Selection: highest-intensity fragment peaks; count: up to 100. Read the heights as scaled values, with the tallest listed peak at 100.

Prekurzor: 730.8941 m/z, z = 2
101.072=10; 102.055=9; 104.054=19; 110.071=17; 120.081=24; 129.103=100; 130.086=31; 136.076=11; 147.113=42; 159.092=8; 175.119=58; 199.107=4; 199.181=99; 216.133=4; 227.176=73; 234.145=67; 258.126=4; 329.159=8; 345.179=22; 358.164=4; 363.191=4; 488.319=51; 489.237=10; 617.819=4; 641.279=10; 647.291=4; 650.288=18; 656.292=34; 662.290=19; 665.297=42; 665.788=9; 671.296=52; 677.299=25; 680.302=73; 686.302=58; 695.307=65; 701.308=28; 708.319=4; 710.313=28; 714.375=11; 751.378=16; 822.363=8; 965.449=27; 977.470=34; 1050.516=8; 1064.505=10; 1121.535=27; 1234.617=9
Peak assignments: 102.06 (Imm-E); 104.05 (Imm-M); 129.10 (y1-H2O); 130.09 (y1-NH3); 147.11 (y1); 199.18 (a2); 216.13 (y2-H2O); 227.18 (b2); 234.15 (y2); 345.18 (y3-H2O); 363.19 (y3); 617.82 (y11²⁺); 708.32 (y6); 822.36 (y7); 1064.51 (y9); 1121.54 (y10); 1234.62 (y11)
Best hit: LLIGNKNDMVESK
Assignment confidence: 99%
Could also be: nothing close
Modified residues: none | Chemical formula: C62H109N17O21S | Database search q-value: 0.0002

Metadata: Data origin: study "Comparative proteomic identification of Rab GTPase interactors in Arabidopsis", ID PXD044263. The sample was prepared from Arabidopsis thaliana. Sample conditions: strain: Col-0; material: roots; treatment: naphthyl acetic acid; dose: 5 µM; time: 3 days after treatment (17 days growth); medium: 0.3x Murashige and Skoog, 1% sucrose, liquid; extract: anti-GFP co-immunoprecipitation of crosslinked microsomes. Protein cleavage by trypsin. Tandem mass spectra were obtained on Q Exactive.